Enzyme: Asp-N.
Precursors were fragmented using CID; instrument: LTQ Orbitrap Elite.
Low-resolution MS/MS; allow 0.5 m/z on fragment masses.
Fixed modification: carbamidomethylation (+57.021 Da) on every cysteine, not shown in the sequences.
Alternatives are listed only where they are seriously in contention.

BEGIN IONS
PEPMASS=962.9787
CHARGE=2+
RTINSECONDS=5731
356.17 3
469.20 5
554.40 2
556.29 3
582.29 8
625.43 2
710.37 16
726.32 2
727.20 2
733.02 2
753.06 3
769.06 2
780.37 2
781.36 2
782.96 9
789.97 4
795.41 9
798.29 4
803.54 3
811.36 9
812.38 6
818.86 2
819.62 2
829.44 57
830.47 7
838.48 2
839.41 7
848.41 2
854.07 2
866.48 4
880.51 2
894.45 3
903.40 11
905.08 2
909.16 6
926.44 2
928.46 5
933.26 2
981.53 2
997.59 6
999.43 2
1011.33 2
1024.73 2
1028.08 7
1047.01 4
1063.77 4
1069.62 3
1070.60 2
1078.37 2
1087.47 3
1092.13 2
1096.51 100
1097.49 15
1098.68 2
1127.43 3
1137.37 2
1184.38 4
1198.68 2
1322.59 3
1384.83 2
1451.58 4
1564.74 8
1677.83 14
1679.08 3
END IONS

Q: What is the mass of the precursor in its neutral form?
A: Result 1923.943 Da; calc: (m/z − 1.00728) × 2.

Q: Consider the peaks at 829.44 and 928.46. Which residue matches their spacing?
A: The gap is 99.02, which matches valine (V), residue mass 99.07.

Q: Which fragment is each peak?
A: b15 2+ = 726.32; b9-H2O = 780.37; b16 2+ = 782.96; b9 = 798.29; y7-H2O = 811.36; y7 = 829.44; y7 iso1 = 830.47; b18 2+ = 903.40; b10 = 926.44; y8 = 928.46; y9-H2O = 981.53; b11 = 997.59; y9 = 999.43; b12 = 1096.51; b12 iso1 = 1097.49; b14 = 1322.59; b15 = 1451.58; b16 = 1564.74; b17 = 1677.83

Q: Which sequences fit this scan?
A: DDAPAAGEAKAVPEELLQT
Certainty: 99%

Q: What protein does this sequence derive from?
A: Plasma membrane ATPase 1 (pma1, P09627), residues 62 to 80.